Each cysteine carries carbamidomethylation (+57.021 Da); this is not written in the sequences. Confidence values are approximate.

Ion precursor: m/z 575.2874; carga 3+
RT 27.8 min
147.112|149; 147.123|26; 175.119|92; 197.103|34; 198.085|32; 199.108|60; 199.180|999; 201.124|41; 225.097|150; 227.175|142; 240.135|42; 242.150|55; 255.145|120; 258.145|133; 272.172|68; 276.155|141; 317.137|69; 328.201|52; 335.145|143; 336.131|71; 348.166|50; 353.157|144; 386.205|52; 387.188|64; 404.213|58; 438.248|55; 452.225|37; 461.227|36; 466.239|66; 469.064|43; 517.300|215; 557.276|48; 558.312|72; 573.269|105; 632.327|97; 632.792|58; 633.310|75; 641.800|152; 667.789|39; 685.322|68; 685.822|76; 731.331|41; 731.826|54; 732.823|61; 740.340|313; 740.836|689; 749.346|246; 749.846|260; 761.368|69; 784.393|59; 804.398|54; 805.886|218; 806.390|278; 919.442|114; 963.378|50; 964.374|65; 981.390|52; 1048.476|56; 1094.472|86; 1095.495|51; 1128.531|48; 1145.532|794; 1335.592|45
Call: LIQSHPESAEDLQEK
Posterior probability: 99%
Elemental formula: C73H118N20O28; Precursor error: -1.2 ppm; Explained intensity: 77%; Bonds covered: 13 of 14; Protein match: Spectrin alpha chain, non-erythrocytic 1 (SPTAN1, Q13813); Position in protein: 1299-1313; Neutral mass: 1722.840 Da; Order taken from the database: S8-A9
Matched peaks: [(147.112, "y1"), (276.155, "y2"), (404.213, "y3"), (517.300, "y4"), (632.327, "y5"), (761.368, "y6"), (919.442, "y8"), (1048.476, "y9"), (1145.532, "y10"), (573.269, "y10(2+)"), (641.800, "y11(2+)"), (685.322, "y12(2+)"), (749.346, "y13(2+)"), (805.886, "y14(2+)"), (227.175, "b2"), (258.145, "y2-H2O"), (386.205, "y3-H2O"), (387.188, "y3-NH3"), (632.792, "y11-H2O(2+)"), (740.340, "y13-H2O(2+)"), (740.836, "y13-NH3(2+)"), (199.180, "a2"), (197.103, "int SH-CO"), (225.097, "int SH"), (242.150, "int IQ"), (335.145, "int QSH-H2O"), (353.157, "int QSH"), (466.239, "int IQSH"), (685.822, "y12(2+) iso1"), (749.846, "y13(2+) iso1"), (806.390, "y14(2+) iso1")]

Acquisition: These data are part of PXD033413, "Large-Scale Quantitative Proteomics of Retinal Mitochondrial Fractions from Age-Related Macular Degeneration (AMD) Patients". The sample is from Homo sapiens. The digest was prepared with trypsin. The mass spectrometer was Orbitrap Fusion Lumos.